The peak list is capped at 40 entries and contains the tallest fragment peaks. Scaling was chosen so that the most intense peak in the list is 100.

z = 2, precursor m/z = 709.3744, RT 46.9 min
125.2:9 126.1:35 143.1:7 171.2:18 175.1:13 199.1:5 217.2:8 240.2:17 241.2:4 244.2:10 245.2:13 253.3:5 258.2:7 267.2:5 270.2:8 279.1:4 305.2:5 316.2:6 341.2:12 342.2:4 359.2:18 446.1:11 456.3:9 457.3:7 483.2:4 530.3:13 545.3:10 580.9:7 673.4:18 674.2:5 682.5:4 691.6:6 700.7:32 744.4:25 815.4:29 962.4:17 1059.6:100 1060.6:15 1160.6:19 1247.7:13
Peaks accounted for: y1 (175.1) | y4 (446.1) | y5 (545.3) | y6 (673.4) | y7 (744.4) | y8 (815.4) | y9 (962.4) | y10 (1059.6) | y10 2+ (530.3) | y11 (1160.6) | y11 2+ (580.9) | y12 (1247.7) | b1 (171.2) | b2 (258.2) | b3 (359.2) | b4 (456.3) | b2-H2O (240.2) | b3-H2O (341.2) | a1 (143.1) | precursor-H2O 2+ (700.7) | y10 isotope (1060.6)
Candidates: {"(ac)-KSTPFAAQVAAER": "very likely"}
PTMs: acetylation on the N-terminus; Formula: C62H100N18O20; Calculated mass: 1416.7361 Da; Error: -1.3 ppm; Matched intensity: 74%; Bond coverage: 10 of 12; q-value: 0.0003; Precursor neutral mass: 1416.734 Da

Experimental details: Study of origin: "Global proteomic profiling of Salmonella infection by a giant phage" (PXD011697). Organism: Salmonella phage SPN3US. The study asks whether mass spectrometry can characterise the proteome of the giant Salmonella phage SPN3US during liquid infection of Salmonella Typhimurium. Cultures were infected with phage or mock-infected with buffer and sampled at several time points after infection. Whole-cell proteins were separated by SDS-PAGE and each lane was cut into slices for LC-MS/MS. Sample details: material: cells; medium: M9CA medium with glucose. Digestion protease: trypsin. What were the spectra measured on? Orbitrap Fusion Lumos. Expect fragment mass errors of up to 0.5 m/z.